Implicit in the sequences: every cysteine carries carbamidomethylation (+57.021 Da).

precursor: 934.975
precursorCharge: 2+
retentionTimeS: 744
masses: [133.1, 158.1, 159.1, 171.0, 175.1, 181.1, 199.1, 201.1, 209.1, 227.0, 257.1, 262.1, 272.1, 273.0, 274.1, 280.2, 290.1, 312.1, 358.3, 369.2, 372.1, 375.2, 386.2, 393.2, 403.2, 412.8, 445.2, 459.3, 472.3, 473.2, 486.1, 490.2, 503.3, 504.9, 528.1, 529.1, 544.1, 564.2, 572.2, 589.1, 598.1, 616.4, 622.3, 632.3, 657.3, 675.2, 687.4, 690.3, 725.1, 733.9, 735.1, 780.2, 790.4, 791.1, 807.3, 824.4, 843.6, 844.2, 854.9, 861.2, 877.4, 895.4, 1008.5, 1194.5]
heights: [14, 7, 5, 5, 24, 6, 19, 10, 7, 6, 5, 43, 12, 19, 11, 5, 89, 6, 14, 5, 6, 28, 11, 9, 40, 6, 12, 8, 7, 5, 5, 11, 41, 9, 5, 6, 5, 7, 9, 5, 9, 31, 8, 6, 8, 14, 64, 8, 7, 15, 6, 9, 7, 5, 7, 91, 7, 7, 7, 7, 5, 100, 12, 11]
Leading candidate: CELSGQWLAHAIQTVR (confidence 99%)
Mods: only the fixed ones | Theoretical neutral mass: 1867.9363 Da | Bond coverage: 13 of 15 | Residues the ladder does not order: G5-Q6, Q13-T14
Peak labels: 175.1 -> y1+, 274.1 -> y2+, 503.3 -> y4+, 616.4 -> y5+, 687.4 -> y6+, 824.4 -> y7+, 895.4 -> y8+, 1008.5 -> y9+, 504.9 -> y9++, 1194.5 -> y10+, 598.1 -> y10++, 690.3 -> y12++, 733.9 -> y13++, 790.4 -> y14++, 854.9 -> y15++, 290.1 -> b2+, 403.2 -> b3+, 490.2 -> b4+, 675.2 -> b6+, 861.2 -> b7+, 158.1 -> y1-NH3+, 257.1 -> y2-NH3+, 358.3 -> y3-NH3+, 807.3 -> y7-NH3+, 877.4 -> y8-H2O+, 272.1 -> b2-H2O+, 273.0 -> b2-NH3+, 472.3 -> b4-H2O+, 529.1 -> b5-H2O+, 657.3 -> b6-H2O+, 844.2 -> b7-NH3+, 133.1 -> a1+, 262.1 -> a2+, 375.2 -> y3+ or a3+, 159.1 -> W immonium

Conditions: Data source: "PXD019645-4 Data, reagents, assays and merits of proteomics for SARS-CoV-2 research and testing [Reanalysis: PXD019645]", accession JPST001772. enzyme=trypsin. Tandem mass spectra were obtained on Orbitrap Fusion Lumos. Fragment masses are of low resolution, good to about 0.5 m/z.